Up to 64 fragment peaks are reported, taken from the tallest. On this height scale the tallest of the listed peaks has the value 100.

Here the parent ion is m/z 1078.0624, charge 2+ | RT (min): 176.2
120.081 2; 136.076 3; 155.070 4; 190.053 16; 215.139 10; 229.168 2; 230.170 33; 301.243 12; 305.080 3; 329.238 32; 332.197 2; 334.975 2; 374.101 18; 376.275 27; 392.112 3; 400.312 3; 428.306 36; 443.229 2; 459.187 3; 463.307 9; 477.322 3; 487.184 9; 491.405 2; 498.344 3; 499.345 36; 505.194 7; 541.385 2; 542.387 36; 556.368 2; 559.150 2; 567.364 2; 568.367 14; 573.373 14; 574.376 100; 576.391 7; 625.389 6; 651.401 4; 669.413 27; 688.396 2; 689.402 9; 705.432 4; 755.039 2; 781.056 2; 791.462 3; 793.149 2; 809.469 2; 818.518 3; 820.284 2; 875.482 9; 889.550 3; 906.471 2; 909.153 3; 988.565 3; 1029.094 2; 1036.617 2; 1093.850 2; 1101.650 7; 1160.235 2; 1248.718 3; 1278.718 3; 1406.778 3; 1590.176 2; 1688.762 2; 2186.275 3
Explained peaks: 120.081 -> immonium F, 190.053 -> b1+, 230.170 -> cleaved tag, 305.080 -> b2+, 332.197 -> int FAL, 374.101 -> b3-H2O+, 376.275 -> y1+, 392.112 -> b3+, 463.307 -> y2+, 487.184 -> b4-H2O+, 505.194 -> b4+, 576.391 -> y3+, 705.432 -> y4+, 818.518 -> y5+, 889.550 -> y6+, 1036.617 -> y7+, 1278.718 -> y9+
Rank 1: [+42.0106]-M[+15.9949]DSLATSINQFALELSK[+229.1629] 99%
Calculated mass: 2154.1081 Da | Precursor mass error: +1.0 ppm | Bond coverage: 12 of 16 | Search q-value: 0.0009 | Taxon: Homo sapiens | Neutral mass: 2154.110 Da

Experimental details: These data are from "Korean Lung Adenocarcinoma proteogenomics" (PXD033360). The sample derives from Homo sapiens. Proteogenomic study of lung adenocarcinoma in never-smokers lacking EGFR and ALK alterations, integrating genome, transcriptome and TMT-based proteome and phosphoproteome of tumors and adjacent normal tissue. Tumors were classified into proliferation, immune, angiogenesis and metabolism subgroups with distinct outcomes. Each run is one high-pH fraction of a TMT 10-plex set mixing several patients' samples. The sample: material: lung tissue; clinical group: never-smoker lung adenocarcinoma without EGFR or ALK alteration; extract: tryptic peptides, high-pH reversed-phase fraction, global proteome; fraction: 12. Protease: trypsin. The instrument was Q Exactive, and the fragmentation method was HCD.